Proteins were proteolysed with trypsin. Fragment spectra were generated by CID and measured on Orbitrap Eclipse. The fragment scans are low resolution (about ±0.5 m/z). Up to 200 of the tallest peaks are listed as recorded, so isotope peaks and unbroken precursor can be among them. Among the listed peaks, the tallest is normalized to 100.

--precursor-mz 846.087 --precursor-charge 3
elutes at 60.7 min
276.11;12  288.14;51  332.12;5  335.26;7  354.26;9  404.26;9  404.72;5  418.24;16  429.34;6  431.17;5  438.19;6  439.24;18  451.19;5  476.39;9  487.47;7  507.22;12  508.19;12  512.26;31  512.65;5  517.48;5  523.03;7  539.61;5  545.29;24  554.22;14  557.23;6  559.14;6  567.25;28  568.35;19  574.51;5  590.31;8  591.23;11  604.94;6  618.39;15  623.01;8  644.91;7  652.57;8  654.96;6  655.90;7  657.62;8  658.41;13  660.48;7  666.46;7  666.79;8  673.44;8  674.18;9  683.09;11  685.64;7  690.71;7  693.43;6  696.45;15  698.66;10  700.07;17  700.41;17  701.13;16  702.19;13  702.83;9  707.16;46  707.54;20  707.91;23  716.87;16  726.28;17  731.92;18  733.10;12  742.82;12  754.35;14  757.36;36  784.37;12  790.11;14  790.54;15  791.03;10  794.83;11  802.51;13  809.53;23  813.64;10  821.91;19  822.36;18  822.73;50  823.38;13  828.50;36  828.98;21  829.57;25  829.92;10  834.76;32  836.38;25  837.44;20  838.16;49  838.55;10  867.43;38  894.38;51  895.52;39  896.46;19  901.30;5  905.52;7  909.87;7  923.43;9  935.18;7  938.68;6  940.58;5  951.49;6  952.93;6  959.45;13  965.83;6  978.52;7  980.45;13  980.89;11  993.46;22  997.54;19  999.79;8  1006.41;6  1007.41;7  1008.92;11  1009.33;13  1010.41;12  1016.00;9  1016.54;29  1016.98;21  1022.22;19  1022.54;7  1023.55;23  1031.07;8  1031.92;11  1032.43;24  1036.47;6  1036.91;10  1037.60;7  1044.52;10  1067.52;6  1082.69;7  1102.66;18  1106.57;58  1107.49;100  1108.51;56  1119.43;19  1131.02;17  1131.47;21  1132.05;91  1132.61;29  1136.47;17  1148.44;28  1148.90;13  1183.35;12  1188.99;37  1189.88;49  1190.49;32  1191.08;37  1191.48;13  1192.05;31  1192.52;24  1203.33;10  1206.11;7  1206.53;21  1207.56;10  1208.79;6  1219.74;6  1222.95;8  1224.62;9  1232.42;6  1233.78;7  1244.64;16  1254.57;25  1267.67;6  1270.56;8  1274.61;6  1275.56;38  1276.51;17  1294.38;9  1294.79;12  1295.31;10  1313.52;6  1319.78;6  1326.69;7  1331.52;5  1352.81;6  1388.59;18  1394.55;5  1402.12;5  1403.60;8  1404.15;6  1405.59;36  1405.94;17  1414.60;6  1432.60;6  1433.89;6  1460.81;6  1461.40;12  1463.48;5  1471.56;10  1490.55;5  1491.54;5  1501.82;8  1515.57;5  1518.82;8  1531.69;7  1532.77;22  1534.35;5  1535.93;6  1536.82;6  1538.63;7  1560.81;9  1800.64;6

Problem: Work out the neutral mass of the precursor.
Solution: 2535.239 Da, obtained as 3 × (m/z − 1.00728).

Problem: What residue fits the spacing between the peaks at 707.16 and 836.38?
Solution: Here the gap is 129.22, a match for glutamate (E) with its residue mass of 129.04.

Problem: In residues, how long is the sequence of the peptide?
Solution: A total of 20 residues.

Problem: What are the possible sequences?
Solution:
  [+304.2071]-SDAEEWLASHPDHPLAAETR (confidence 99%)

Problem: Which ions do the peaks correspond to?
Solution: 276.11 y2; 507.22 b2; 660.48 y6; 707.16 b4; 757.36 y7; 821.91 b12^2; 836.38 b5; 894.38 y8; 1009.33 y9; 1022.22 b6 or b16-H2O^2; 1031.07 b16^2; 1106.57 y10; 1131.02 b18^2; 1206.53 b8; 1207.56 b8 iso1; 1275.56 b9-H2O; 1276.51 b9-H2O iso1

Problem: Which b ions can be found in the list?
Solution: b2, b4, b5, b8, b12, b16 and b18.

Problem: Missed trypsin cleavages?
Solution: No missed cleavages.

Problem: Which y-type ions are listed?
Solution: y2, y6, y7, y8, y9 and y10.

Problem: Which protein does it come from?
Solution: Methyltransferase domain-containing protein (KY5_2294, A0A291Q6T1), residues 180 to 199.